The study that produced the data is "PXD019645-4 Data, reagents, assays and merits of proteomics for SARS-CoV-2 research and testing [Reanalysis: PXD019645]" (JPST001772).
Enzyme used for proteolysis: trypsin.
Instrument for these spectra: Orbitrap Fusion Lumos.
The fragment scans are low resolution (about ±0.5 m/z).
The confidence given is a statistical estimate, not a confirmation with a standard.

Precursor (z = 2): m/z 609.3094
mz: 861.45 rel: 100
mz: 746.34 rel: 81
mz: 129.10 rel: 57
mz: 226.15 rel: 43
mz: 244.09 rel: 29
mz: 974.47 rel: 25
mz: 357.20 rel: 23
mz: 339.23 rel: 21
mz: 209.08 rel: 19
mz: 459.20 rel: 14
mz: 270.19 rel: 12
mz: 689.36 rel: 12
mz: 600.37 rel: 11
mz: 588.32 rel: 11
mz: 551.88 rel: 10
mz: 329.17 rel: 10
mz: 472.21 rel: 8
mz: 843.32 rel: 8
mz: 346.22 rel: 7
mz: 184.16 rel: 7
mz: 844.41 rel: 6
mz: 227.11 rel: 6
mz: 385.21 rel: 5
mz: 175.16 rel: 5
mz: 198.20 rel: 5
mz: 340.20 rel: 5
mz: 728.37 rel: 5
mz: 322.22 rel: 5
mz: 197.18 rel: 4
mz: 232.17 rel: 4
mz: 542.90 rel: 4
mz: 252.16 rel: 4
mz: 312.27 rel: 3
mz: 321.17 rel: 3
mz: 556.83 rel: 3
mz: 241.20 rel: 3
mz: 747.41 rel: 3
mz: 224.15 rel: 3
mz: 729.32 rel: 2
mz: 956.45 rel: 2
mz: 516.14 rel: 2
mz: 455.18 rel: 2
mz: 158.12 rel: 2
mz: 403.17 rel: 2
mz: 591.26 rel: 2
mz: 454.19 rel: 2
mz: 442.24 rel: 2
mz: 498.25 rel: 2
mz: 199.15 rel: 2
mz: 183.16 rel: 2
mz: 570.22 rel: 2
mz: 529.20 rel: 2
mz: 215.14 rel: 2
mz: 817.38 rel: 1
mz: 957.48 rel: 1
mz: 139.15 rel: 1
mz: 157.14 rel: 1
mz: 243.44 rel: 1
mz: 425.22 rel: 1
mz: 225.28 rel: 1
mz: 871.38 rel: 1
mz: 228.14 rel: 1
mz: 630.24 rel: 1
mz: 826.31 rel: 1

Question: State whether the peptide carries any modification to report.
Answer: Modifications to report: none.

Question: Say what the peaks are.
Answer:
y1 175.16
y2 232.17
y6 746.34
y7 861.45
y8 974.47
b2 244.09
b3 357.20
b4 472.21
y1-NH3 158.12
y6-H2O 728.37
y8-H2O 956.45
b2-H2O 226.15
b3-H2O 339.23
b4-H2O 454.19
b4-NH3 455.18
a3 329.17
y6 isotope 747.41

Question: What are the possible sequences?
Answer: QDLDKEEKGR, 99%

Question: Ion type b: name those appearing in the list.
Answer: b2, b3 and b4.